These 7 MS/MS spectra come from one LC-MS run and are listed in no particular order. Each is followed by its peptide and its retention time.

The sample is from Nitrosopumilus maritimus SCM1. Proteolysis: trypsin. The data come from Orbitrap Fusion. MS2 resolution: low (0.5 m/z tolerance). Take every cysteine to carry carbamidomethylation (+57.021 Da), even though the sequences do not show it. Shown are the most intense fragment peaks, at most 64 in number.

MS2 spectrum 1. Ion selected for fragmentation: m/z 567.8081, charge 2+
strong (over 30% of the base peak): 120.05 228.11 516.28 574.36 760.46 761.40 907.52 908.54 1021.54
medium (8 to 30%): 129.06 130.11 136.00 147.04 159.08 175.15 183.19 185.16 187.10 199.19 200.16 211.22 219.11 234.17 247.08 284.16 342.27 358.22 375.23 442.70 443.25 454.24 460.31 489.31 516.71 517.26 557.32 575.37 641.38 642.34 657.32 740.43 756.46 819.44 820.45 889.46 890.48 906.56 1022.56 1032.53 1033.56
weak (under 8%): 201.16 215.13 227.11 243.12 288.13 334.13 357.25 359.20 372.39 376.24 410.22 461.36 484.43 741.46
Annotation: 175.15: y1 +R, 288.13: y2 +L, 460.31: y4 +TA, 574.36: y5 +N, 760.46: y6 +W, 907.52: y7 +F, 454.24: y7++, 1021.54: y8 +N, 228.11: b2 +IN, 375.23: b3 +F, 342.27: y3-NH3, 443.25: y4-NH3, 557.32: y5-NH3, 889.46: y7-H2O, 211.22: b2-NH3, 357.25: b3-H2O, 358.22: b3-NH3, 657.32: b5-H2O, 819.44: a7, 120.05: imm. F, 159.08: imm. W, 461.36: y4 iso1, 575.37: y5 iso1, 761.40: y6 iso1, 908.54: y7 iso1, 1022.56: y8 iso1
Rank 1: INFWNTALR [99%]
Recorded at 35.9 min

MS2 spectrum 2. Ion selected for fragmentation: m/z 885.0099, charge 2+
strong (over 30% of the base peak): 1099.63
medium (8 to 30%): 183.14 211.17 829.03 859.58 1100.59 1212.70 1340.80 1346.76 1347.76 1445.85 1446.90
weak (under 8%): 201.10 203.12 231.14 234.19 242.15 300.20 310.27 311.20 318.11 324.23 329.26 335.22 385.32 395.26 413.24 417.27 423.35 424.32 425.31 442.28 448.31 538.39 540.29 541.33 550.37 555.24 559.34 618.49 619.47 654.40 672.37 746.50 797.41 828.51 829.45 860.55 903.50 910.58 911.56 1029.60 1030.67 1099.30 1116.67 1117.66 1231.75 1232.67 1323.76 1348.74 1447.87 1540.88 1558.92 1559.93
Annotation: 234.19: y2 +SK, 335.22: y3 +T, 448.31: y4 +I, 618.49: y6 +GL, 746.50: y7 +Q, 859.58: y8 +I, 1029.60: y10 +GI, 1116.67: y11 +S, 1231.75: y12 +D, 1346.76: y13 +D, 1445.85: y14 +V, 1558.92: y15 +I, 828.51: y16++ +P, 211.17: b2 +LP, 324.23: b3 +I, 423.35: b4 +V, 538.39: b5 +D, 797.41: b8 +DSG, 910.58: b9 +I, 318.11: y3-NH3, 1099.63: y11-NH3, 1540.88: y15-H2O, 183.14: a2, 395.26: a4, 619.47: y6 iso1, 860.55: y8 iso1, 911.56: b9 iso1, 1030.67: y10 iso1, 1100.59: y11-NH3 iso1, 1232.67: y12 iso1, 1347.76: y13 iso1, 1446.90: y14 iso1, 1559.93: y15 iso1
Rank 1: LPIVDDSGIIQGLITSK [99%]
Recorded at 47.5 min

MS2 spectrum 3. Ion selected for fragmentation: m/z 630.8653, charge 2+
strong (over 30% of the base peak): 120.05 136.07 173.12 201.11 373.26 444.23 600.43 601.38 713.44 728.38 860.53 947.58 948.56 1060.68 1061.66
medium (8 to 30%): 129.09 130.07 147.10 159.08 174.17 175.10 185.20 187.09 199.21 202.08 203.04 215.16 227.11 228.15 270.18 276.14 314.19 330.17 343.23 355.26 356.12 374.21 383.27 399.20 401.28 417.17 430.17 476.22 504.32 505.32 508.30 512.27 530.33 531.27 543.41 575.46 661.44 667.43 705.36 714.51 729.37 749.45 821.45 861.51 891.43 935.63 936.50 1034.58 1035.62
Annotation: 147.10: y1 +K, 276.14: y2 +E, 373.26: y3 +P, 444.23: y4 +A, 543.41: y5 +V, 600.43: y6 +G, 713.44: y7 +L, 860.53: y8 +F, 947.58: y9 +S, 1060.68: y10 +L, 201.11: b2 +SL, 314.19: b3 +L, 401.28: b4 +S, 661.44: b6 +FL, 129.09: y1-H2O, 130.07: y1-NH3, 355.26: y3-H2O, 383.27: b4-H2O, 530.33: b5-H2O, 173.12: a2, 120.05: imm. F, 374.21: y3 iso1, 601.38: y6 iso1, 714.51: y7 iso1, 861.51: y8 iso1, 948.56: y9 iso1
Rank 1: SLLSFLGVAPEK [99%]
Recorded at 48.3 min

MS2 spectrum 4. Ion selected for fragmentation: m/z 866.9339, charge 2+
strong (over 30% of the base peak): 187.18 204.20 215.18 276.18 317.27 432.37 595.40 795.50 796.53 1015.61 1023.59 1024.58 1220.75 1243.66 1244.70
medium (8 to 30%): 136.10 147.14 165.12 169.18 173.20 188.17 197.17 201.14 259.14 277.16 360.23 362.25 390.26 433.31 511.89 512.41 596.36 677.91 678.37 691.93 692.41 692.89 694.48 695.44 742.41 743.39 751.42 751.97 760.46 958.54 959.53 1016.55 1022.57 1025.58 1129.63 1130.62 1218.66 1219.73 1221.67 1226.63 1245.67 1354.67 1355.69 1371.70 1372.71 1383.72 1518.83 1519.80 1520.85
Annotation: 147.14: y1 +K, 204.20: y2 +G, 317.27: y3 +L, 432.37: y4 +D, 595.40: y5 +Y, 694.48: y6 +V, 795.50: y7 +T, 958.54: y8 +Y, 1015.61: y9 +G, 1129.63: y10 +N, 1243.66: y11 +N, 1371.70: y12 +Q, 1518.83: y13 +F, 215.18: b2 +TI, 362.25: b3 +F, 1226.63: y11-NH3, 1354.67: y12-NH3, 197.17: b2-H2O, 1022.57: b9-NH3, 187.18: a2, 136.10: imm. Y, 433.31: y4 iso1, 596.36: y5 iso1, 695.44: y6 iso1, 1016.55: y9 iso1, 1244.70: y11 iso1, 1355.69: y12-NH3 iso1
Rank 1: TIFQNNGYTVYDLGK [99%]
Recorded at 33.0 min

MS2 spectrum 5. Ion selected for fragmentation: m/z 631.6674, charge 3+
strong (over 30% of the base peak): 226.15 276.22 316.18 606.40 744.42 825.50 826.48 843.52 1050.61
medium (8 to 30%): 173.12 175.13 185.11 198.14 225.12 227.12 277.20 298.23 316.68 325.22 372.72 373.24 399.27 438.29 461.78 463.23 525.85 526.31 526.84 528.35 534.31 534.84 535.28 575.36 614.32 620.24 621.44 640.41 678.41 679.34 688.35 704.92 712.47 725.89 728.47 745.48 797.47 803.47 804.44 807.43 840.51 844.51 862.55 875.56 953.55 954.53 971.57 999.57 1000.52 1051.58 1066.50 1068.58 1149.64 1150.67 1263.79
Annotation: 175.13: y1 +R, 463.23: y4 +CAG, 534.31: y5 +A, 316.18: y6++ +P, 744.42: y7 +L, 372.72: y7++, 843.52: y8 +V, 971.57: y9 +Q, 1068.58: y10 +P, 534.84: y10++, 225.12: b2 +SH, 621.44: b6, 678.41: b7 +G, 825.50: b8 +F, 461.78: b9++ +P, 1050.61: b10 +Q, 525.85: b10++, 1149.64: b11 +V, 575.36: b11++, 614.32: y6-NH3, 807.43: b8-H2O, 797.47: a8, 679.34: b7 iso1, 745.48: y7 iso1, 826.48: b8 iso1, 844.51: y8 iso1, 1051.58: b10 iso1, 1150.67: b11 iso1
Rank 1: SHPSIVGFPQVLPACAGR [99%]
Recorded at 32.8 min

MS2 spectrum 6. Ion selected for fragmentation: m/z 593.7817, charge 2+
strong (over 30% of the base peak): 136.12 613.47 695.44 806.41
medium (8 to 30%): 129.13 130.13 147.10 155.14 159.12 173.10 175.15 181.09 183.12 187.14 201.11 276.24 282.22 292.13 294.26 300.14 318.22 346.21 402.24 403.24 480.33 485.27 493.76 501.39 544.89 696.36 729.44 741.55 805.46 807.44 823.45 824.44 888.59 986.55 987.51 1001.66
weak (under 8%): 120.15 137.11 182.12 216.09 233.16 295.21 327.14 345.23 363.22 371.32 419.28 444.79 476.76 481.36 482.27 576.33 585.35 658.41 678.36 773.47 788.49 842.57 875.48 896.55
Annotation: 147.10: y1 +K, 294.26: y2 +F, 480.33: y3 +W, 695.44: y5 +TN, 823.45: y6 +Q, 986.55: y7 +Y, 493.76: y7++, 201.11: b2 +EA, 129.13: y1-H2O, 276.24: y2-H2O, 678.36: y5-NH3, 805.46: y6-H2O, 806.41: y6-NH3, 183.12: b2-H2O, 346.21: b3-H2O, 875.48: b7-H2O, 173.10: a2, 120.15: imm. F, 136.12: imm. Y, 159.12: imm. W, 481.36: y3 iso1, 696.36: y5 iso1, 807.44: y6-NH3 iso1, 824.44: y6 iso1, 987.51: y7 iso1
Rank 1: EAYQTNWFK [99%]
Recorded at 26.0 min

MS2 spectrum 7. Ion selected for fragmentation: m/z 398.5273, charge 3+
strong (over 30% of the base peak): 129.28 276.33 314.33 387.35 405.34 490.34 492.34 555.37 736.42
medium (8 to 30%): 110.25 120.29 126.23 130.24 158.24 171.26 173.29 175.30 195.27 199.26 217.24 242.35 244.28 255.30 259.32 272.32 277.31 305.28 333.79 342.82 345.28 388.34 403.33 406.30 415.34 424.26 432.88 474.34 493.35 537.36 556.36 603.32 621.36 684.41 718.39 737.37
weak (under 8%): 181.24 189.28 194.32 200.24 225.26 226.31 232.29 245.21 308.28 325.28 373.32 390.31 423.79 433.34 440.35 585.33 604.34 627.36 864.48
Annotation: 175.30: y1 +R, 276.33: y2 +T, 405.34: y3 +E, 492.34: y4 +S, 621.36: y5 +E, 736.42: y6 +D, 864.48: y7 +K, 432.88: y7++, 217.24: b2 +ES, 158.24: y1-NH3, 387.35: y3-H2O, 474.34: y4-H2O, 718.39: y6-H2O, 423.79: y7-H2O++, 199.26: b2-H2O, 440.35: b4-H2O, 555.37: b5-H2O, 684.41: b6-H2O, 342.82: b6-H2O++, 189.28: a2, 406.30: y3 iso1, 493.35: y4 iso1, 556.36: b5-H2O iso1, 737.37: y6 iso1
Rank 1: ESLKDESETR [99%]
Recorded at 5.0 min